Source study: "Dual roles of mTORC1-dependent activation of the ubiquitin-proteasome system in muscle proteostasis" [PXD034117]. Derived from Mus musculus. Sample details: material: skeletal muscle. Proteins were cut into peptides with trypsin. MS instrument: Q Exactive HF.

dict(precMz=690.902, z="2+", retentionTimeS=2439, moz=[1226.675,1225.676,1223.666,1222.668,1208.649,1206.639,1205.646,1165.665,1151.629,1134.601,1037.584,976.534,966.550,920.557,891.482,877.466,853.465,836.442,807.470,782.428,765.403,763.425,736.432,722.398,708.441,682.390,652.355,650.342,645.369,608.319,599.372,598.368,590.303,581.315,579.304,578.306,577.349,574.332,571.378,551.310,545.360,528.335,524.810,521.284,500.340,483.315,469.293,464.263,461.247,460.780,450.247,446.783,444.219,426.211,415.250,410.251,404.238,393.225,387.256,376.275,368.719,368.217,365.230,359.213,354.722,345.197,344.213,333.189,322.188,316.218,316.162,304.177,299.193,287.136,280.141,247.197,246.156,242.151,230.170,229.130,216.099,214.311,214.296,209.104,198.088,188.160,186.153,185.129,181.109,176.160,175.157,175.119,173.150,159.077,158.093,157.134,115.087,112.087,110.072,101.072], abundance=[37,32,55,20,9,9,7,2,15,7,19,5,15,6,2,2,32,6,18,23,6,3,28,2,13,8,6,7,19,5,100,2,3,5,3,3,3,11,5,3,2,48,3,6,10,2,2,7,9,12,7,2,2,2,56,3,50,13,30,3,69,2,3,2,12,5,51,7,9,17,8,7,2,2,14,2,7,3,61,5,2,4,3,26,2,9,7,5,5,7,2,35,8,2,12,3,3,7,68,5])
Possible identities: {"[TMT6plex]-NALAHALQSAR": "99%"}
PTMs: a TMT 6/10/11-plex tag on the N-terminus
Bonds covered: 10 of 10
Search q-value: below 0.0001
Neutral mass: 1379.789 Da
Order not fixed by the main ion series: none
Fragment ions: y1 +R at 175.12; y2 +A at 246.16; y3 +S at 333.19; y4 +Q at 461.25; y5 +L at 574.33; y6 +A at 645.37; y7 +H at 782.43; y8 +A at 853.47; y9 +L at 966.55; y10 +A at 1037.58; b1 +[TMT6plex]-N at 344.21; b2 +A at 415.25; b3 +L at 528.34; b4 +A at 599.37; b5 +H at 736.43; b5++ at 368.72; b6 +A at 807.47; b6++ at 404.24; b7 +L at 920.56; b7++ at 460.78; b8++ +Q at 524.81; y1-NH3 at 158.09; y2-NH3 at 229.13; y3-NH3 at 316.16; y4-NH3 at 444.22; y7-NH3 at 765.40; y8-NH3 at 836.44; a1 at 316.22; a2 at 387.26; a3 at 500.34; a4 at 571.38; a5 at 708.44; parent-NH3++ at 682.39; internal AL-CO at 157.13; internal SA at 159.08; internal AH-CO at 181.11; internal AL at 185.13; internal QS-H2O at 198.09; internal AH at 209.10; internal QS at 216.10; internal LQ at 242.15; internal AHA at 280.14; internal QSA at 287.14; internal LAH at 322.19; internal ALAH at 393.23; internal HALQ at 450.25; Q immonium at 101.07; H immonium at 110.07; R-NH3 immonium at 112.09; tag ion at 230.17